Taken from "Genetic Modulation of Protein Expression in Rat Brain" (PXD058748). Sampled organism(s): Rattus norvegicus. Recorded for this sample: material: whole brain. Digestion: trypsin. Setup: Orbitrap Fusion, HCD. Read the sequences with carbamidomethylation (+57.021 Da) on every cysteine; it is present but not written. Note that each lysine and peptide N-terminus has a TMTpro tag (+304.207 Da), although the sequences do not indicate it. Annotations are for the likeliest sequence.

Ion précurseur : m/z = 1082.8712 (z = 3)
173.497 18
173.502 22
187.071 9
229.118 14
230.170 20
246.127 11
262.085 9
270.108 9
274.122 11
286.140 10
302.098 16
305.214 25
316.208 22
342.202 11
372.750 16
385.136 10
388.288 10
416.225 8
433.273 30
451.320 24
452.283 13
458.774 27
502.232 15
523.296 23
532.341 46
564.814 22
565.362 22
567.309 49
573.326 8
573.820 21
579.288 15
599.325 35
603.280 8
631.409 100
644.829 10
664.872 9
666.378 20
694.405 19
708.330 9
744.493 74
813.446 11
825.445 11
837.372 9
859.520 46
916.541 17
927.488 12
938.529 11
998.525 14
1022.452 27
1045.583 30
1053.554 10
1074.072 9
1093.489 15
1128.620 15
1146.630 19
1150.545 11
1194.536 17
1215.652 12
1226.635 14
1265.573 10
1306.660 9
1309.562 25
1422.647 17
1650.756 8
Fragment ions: 1194.54 -> y21(2+) | 433.27 -> b1 +Q | 532.34 -> b2 +V | 631.41 -> b3 +V | 744.49 -> b4 +I | 859.52 -> b5 +D | 916.54 -> b6 +G | 1045.58 -> b7 +E | 1146.63 -> b8 +T | 1306.66 -> b9 +C | 416.23 -> y4-64 | 579.29 -> y5-64 | 708.33 -> y6-64 | 837.37 -> y7-64 | 1022.45 -> y9-64 | 1093.49 -> y10-64 | 1309.56 -> y12-64 | 1422.65 -> y13-64 | 1650.76 -> y15-64 | 1128.62 -> b8-18 | 286.14 -> internal-IDG | 302.10 -> internal-DGE | 342.20 -> internal-LLD | 502.23 -> internal-CLLD | 305.21 -> tag ion
Top hit: QVVIDGETCLLDILDTAGQEEYSAM[Oxidation]R (confidence 90%)
Modified residues: oxidation on M25; Error: +5.0 ppm; Share of listed intensity explained: 50%; Neutral mass: 3245.592 Da; Residues the ladder does not order: L10-R26